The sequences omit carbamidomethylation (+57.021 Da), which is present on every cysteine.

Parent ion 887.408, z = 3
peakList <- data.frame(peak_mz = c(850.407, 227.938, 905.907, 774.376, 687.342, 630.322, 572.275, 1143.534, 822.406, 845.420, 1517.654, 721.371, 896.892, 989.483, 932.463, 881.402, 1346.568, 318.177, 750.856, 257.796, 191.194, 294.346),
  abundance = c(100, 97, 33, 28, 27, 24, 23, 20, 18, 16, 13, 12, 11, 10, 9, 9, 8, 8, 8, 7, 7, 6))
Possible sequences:
#1 ARTSSFAEPGGGGGGGGGGPGGSASGPGGTGGGK: highly likely, 90%
Modified residues: none | Formula: C106H166N38O43 | Calculated mass: 2659.1971 Da | Matched intensity: 67% | Bonds covered: 8 of 33 | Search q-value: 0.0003 | Measured neutral mass: 2659.202 Da
Fragment ions: 318.177 (y4), 630.322 (y8), 687.342 (y9), 774.376 (y10), 845.420 (y11), 1143.534 (y15), 572.275 (y15^2), 905.907 (y26^2), 721.371 (b7), 850.407 (b8), 896.892 (y26-18^2), 822.406 (a8), 881.402 (precursor-18^3)

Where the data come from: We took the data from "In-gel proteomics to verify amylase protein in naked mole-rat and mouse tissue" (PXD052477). Organisms in this study: Mus musculus and Heterocephalus glaber. The study asks how naked mole-rat hearts handle glycogen under anoxia and whether amylase protein is present in naked mole-rat and mouse organs. Heart, liver and brain homogenates from both species were separated by SDS-PAGE, and bands in the expected amylase size ranges were excised and analysed by proteomics to verify amylase. Experimental condition: extract: in-gel tryptic digest. Digestion was done with trypsin. For these measurements the instrument was Orbitrap Exploris 480 and fragmentation was done by HCD.